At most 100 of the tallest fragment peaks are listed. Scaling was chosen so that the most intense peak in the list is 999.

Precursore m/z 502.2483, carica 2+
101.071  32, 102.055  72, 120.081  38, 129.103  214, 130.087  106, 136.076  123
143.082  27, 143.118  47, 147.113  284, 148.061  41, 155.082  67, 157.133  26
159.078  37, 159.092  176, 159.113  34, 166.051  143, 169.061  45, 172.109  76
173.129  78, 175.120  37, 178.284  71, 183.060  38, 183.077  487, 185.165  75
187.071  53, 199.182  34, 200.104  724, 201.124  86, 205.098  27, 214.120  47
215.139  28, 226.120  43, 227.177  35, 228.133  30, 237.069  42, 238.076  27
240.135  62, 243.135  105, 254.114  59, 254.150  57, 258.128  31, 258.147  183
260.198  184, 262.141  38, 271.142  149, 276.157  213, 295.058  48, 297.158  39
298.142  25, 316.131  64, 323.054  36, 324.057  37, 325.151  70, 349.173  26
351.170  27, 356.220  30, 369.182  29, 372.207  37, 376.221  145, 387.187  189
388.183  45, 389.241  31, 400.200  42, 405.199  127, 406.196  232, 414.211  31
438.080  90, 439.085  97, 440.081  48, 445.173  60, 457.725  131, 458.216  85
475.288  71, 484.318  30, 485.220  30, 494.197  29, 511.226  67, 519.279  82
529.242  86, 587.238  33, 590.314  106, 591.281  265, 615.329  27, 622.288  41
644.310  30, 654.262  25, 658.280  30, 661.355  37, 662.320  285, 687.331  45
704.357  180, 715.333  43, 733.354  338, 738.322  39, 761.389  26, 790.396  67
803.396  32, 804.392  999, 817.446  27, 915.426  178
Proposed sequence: AQAAAWEEK [very strong, 99%]
Modifications: none | Monoisotopic mass: 1002.4771 Da | Mass error: +5.0 ppm | Bonds covered: 7 of 8 | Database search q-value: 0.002 | Neutral mass: 1002.482 Da | Residues the ladder does not order: A1-Q2
Fragment assignments:
| m/z | ion |
|---|---|
| 101.071 | Imm-Q |
| 102.055 | Imm-E |
| 129.103 | y1-H2O |
| 130.087 | y1-NH3 |
| 143.082 | int. AA |
| 147.113 | y1 |
| 159.092 | Imm-W |
| 172.109 | a2 |
| 183.077 | b2-NH3 |
| 200.104 | b2 |
| 214.120 | int. AAA |
| 254.114 | b3-NH3 |
| 258.147 | y2-H2O |
| 271.142 | b3 |
| 276.157 | y2 |
| 316.131 | int. WE |
| 325.151 | b4-NH3 |
| 387.187 | y3-H2O |
| 400.200 | int. AAAW |
| 405.199 | y3 |
| 445.173 | int. WEE |
| 457.725 | y8-H2O(2+) |
| 458.216 | y8-NH3(2+) |
| 591.281 | y4 |
| 644.310 | y5-H2O |
| 662.320 | y5 |
| 733.354 | y6 |
| 804.392 | y7 |
| 915.426 | y8-NH3 |

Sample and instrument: Digestion of the proteins employed trypsin. The instrument was Orbitrap Fusion Lumos.